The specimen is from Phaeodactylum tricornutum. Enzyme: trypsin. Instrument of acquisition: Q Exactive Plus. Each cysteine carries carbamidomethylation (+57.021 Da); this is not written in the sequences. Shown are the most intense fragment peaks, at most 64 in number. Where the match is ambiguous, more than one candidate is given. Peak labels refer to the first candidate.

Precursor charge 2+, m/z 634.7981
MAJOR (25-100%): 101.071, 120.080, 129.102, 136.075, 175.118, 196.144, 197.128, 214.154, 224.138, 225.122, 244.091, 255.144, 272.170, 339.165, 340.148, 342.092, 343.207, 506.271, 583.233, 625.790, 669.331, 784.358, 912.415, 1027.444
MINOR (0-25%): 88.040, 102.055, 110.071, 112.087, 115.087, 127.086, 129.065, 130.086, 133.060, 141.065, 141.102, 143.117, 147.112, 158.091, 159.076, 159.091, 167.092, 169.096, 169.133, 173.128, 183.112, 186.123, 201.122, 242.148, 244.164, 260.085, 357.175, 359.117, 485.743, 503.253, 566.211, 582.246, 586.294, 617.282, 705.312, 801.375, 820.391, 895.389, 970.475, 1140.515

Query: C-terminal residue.
R, arginine.

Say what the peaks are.
175.118 → y1 +R
272.170 → y2 +P
343.207 → y3 +A
506.271 → y4 +Y
669.331 → y5 +Y
784.358 → y6 +D
912.415 → y7 +Q
1027.444 → y8 +D
1140.515 → y9 +L
242.148 → b2 +QL
357.175 → b3 +D
158.091 → y1-NH3
255.144 → y2-NH3
895.389 → y7-NH3
224.138 → b2-H2O
225.122 → b2-NH3
339.165 → b3-H2O
340.148 → b3-NH3
582.246 → b5-H2O
583.233 → b5-NH3
101.071 → a1
214.154 → a2
625.790 → prec-H2O^2+
141.102 → int AP-CO
169.096 → int AP
244.091 → int DQ
359.117 → int DQD
88.040 → Imm-D
112.087 → Imm-R-NH3
136.075 → Imm-Y

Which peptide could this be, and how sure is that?
#1 QLDQDYYAPR, 99%

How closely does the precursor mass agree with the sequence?
From the calculated m/z, 634.7989, an error of -1.3 ppm follows.

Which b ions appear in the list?
b2 and b3.

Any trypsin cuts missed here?
No site was missed.

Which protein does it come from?
Rubisco accumulation factor 1 C-terminal domain-containing protein (PTTT1_LOCUS26160, A0A8J9S6F2), residues 31 to 40.